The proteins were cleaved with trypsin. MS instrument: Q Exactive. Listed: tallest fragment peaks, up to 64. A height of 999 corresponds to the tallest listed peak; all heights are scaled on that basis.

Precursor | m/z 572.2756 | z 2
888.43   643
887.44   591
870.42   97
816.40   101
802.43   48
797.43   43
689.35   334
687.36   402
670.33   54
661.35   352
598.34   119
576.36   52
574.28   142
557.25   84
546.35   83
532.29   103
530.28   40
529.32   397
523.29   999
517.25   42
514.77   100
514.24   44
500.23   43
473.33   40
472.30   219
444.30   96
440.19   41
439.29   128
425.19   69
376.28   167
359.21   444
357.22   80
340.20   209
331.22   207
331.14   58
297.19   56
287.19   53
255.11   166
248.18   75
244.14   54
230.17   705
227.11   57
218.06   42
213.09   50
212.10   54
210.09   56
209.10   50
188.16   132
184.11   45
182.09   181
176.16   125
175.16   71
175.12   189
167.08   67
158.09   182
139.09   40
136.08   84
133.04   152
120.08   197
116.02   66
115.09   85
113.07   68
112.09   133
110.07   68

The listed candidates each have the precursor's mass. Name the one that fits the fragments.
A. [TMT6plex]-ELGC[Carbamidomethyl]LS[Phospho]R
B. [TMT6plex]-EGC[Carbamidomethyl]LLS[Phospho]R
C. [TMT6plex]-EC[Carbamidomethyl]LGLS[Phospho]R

A ([TMT6plex]-ELGC[Carbamidomethyl]LS[Phospho]R).

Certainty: 99%
What each peak is: y_1+ +R (175.12) | b_1+ +[TMT6plex]-E (359.21) | b_2+ +L (472.30) | b_3+ +G (529.32) | b_4+ +C[Carbamidomethyl] (689.35) | b_5+ +L (802.43) | y_1-NH3+ (158.09) | y_2-H3PO4+ (244.14) | y_3-H3PO4+ (357.22) | y_4-H3PO4+ (517.25) | y_5-H3PO4+ (574.28) | y_6-H3PO4+ (687.36) | a_1+ (331.22) | a_2+ (444.30) | a_4+ (661.35) | prec-H3PO4++ (523.29) | internal LGC[Carbamidomethyl] (331.14) | imm R-NH3 (112.09) | imm C(cam) (133.04) | intact tag (230.17)